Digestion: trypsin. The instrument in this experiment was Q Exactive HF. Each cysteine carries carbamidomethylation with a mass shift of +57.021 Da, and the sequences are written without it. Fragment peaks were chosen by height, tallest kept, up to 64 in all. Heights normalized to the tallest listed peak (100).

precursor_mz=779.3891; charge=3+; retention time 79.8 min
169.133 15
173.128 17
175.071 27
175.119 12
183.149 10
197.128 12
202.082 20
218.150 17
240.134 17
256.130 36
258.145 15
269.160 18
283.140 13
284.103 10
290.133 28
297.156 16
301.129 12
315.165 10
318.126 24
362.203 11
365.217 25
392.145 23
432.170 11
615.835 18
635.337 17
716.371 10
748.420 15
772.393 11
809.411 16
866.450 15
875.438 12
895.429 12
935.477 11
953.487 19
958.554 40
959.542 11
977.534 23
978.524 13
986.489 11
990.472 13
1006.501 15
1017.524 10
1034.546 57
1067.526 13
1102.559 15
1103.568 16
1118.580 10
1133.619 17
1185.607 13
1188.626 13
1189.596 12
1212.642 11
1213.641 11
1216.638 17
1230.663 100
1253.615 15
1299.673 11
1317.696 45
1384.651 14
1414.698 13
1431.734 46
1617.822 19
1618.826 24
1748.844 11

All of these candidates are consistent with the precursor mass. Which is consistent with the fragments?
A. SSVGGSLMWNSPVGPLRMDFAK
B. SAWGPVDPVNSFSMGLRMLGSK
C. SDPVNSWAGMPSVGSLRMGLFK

Option A: SSVGGSLMWNSPVGPLRMDFAK. Counting the matched b and y ions gives 15 for A, 0 for B and 0 for C.

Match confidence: 99%
Annotation: 218.15 (y2), 365.22 (y3), 977.53 (y8), 1034.55 (y9), 1133.62 (y10), 1230.66 (y11), 615.84 (y11++), 1317.70 (y12), 1431.73 (y13), 716.37 (y13++), 1617.82 (y14), 809.41 (y14++), 1748.84 (y15), 175.07 (b2), 986.49 (b19++), 1017.52 (y9-NH3), 1212.64 (y11-H2O), 1213.64 (y11-NH3), 1299.67 (y12-H2O), 1414.70 (y13-NH3), 256.13 (b3-H2O), 169.13 (PV-CO internal), 197.13 (PV internal), 202.08 (NS internal), 240.13 (GSL-H2O internal), 258.15 (GSL internal), 290.13 (MW-CO internal), 301.13 (WN internal), 315.17 (GGSL internal), 318.13 (MW internal), 432.17 (MWN internal), 1618.83 (y14 isotope)